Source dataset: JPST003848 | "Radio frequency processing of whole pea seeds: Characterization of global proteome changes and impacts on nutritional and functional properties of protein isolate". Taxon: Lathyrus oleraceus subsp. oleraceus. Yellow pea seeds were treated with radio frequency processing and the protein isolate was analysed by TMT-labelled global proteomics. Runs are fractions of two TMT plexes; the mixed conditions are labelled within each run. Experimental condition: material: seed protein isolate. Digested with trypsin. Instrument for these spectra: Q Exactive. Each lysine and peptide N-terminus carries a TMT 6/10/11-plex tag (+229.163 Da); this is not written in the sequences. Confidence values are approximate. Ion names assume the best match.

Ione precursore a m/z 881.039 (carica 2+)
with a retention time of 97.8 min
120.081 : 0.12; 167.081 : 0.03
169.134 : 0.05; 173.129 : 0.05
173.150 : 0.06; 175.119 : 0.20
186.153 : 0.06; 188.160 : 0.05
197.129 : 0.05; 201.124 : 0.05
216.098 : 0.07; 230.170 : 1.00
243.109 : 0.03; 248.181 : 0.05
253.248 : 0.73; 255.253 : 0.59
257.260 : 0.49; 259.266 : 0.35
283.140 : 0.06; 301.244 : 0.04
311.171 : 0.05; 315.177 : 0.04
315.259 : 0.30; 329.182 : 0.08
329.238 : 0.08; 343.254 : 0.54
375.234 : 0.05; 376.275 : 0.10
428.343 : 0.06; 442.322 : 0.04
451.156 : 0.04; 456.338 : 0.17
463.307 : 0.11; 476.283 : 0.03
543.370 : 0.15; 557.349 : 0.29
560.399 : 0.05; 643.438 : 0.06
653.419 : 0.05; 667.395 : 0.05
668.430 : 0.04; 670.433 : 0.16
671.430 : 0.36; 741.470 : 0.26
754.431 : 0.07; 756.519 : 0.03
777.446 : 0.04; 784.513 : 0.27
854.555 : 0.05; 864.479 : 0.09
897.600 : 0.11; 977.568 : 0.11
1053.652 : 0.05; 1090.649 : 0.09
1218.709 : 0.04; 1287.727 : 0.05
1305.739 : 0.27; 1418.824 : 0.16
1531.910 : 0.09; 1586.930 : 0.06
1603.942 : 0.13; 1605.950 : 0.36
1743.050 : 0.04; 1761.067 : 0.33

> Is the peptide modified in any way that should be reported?
No, there is none to report.

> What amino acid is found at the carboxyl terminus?
R, arginine.

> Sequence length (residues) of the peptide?
Residue count: 14.

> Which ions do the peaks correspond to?
175.119 y1 +R
375.234 y3 +SL
476.283 y4 +T
777.446 y7 +SLT
864.479 y8 +S
977.568 y9 +I
1090.649 y10 +I
1218.709 y11 +Q
1305.739 y12 +S
1418.824 y13 +I
343.254 b1 +L
456.338 b2 +I
543.370 b3 +S
671.430 b4 +Q
784.513 b5 +I
897.600 b6 +I
1287.727 y12-18
653.419 b4-18
1053.652 b8-18
315.259 a1
428.343 a2
643.438 a4
756.519 a5
1761.067 precursor
311.171 int. ISQ-18
329.182 int. ISQ
230.170 tag ion

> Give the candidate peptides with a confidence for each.
LISQIISSLTTSLR (confidence 99%)

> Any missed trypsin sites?
There are none.

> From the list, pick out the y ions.
y1, y3, y4, y7, y8, y9, y10, y11, y12 and y13.